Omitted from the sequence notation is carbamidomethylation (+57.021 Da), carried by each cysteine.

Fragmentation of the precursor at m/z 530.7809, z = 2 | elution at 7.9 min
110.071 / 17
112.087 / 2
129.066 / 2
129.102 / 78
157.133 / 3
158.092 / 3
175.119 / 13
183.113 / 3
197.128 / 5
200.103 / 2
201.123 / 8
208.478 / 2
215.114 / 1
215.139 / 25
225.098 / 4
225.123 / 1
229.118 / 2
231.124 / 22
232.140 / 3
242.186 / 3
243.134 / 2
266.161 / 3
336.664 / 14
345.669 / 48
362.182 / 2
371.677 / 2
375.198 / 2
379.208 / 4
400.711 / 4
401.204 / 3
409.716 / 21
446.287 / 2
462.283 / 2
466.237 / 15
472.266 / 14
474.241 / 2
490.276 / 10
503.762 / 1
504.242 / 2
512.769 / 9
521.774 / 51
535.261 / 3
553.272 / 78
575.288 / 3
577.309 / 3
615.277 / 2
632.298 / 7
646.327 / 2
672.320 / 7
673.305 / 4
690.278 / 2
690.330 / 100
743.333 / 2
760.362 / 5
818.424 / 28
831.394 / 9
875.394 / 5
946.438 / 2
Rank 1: EIKHSSFGR [near certain]
Modifications: none
Elemental formula: C46H73N15O14
Calculated mass: 1059.5461 Da
Precursor error: +1.0 ppm
Cleavages seen: 7 of 8
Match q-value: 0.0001
Matched peaks: 110.071: imm(H), 112.087: imm(R-NH3), 158.092: y1-NH3, 175.119: y1, 215.114: y2-NH3, 215.139: a2, 225.098: internal-HS, 225.123: b2-H2O, 232.140: y2, 242.186: internal-IK, 243.134: b2, 266.161: internal-KH, 336.664: y6-H2O++, 345.669: y6++, 362.182: y3-NH3, 379.208: y3, 400.711: y7-H2O++, 401.204: y7-NH3++, 409.716: y7++, 466.237: y4, 490.276: b4-H2O, 521.774: prec-H2O++, 535.261: y5-H2O, 553.272: y5, 577.309: b5-H2O, 672.320: y6-H2O, 673.305: y6-NH3, 690.330: y6, 818.424: y7
Probable co-eluting peptide: LADGGATNQGR [z=2] - 474.241: y4, 575.288: y5, 646.327: y6, 875.394: y9, 946.438: y10

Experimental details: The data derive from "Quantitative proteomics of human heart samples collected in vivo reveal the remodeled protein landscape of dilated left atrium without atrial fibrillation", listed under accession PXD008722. The sample is from Homo sapiens. The sample: material: right atrium biopsy; clinical group: mitral valve regurgitation; fraction: 2. Proteins were proteolysed with trypsin. Recorded with HCD fragmentation (instrument: Q Exactive).